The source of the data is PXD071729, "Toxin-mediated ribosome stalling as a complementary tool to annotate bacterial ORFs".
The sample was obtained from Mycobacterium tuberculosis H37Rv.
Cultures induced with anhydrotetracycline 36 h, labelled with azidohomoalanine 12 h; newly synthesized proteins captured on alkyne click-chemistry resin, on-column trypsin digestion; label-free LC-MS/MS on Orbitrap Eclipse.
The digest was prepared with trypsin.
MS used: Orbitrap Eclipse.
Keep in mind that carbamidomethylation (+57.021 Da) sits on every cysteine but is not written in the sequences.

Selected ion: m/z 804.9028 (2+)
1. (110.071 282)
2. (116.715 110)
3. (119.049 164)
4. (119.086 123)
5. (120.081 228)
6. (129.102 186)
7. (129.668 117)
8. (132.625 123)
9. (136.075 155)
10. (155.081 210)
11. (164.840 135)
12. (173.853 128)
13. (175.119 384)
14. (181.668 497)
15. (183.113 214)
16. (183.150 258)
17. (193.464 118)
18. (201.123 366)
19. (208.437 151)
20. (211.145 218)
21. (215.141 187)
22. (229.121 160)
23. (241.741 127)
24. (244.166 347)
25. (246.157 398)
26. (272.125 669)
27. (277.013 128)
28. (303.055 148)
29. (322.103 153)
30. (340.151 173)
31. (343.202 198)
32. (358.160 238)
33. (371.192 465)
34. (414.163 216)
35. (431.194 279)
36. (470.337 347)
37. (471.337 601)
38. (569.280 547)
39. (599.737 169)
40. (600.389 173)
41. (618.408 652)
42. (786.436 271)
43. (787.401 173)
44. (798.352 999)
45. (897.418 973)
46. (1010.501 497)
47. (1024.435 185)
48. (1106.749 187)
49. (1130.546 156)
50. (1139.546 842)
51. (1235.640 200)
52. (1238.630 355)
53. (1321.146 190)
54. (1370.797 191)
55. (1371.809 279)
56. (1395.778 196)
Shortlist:
1. GVDVVEIVGGDAHDAR, 99%
Monoisotopic mass: 1607.7903 Da | Share of listed intensity explained: 42% | Cleavages seen: 9 of 15 | Observed mass: 1607.791 Da
Peak annotations:
  110.071 immonium H
  129.102 a2
  175.119 y1
  201.123 VE-CO internal
  229.121 VE internal
  246.157 y2
  272.125 b3
  371.192 b4
  569.280 y5
  798.352 y8
  897.418 y9
  1010.501 y10
  1139.546 y11